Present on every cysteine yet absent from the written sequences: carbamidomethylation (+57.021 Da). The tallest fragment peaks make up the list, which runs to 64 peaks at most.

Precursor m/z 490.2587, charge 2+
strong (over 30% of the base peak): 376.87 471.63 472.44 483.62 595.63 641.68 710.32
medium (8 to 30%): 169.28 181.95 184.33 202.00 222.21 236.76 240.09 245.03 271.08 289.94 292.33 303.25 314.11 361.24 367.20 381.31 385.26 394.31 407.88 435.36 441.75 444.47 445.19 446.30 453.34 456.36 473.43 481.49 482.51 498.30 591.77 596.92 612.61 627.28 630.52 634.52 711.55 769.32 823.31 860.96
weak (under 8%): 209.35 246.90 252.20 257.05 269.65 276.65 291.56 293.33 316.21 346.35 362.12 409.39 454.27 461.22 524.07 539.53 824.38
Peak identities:
y3 +YGK: 367.20
y6 +DLD: 710.32
y7 +I: 823.31
b4: 385.26
b5 +L: 498.30
b3-H2O: 252.20
precursor-H2O^2: 481.49
y7 13C: 824.38
Peptide call: VGIDLDYGK (confidence 98%)
Elemental formula: C44H70N10O15; Monoisotopic mass: 978.5022 Da; Cleavages seen: 5 of 8; Protein's organism: Acetobacterium wieringae

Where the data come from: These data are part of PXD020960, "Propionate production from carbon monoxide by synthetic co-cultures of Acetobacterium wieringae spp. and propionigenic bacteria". Organisms in this study: Acetobacterium wieringae and Anaerotignum neopropionicum DSM 3847. For digestion, trypsin was used. The instrument was LTQ Orbitrap, and the fragmentation method was CID. Fragment m/z values are accurate only to about 0.5.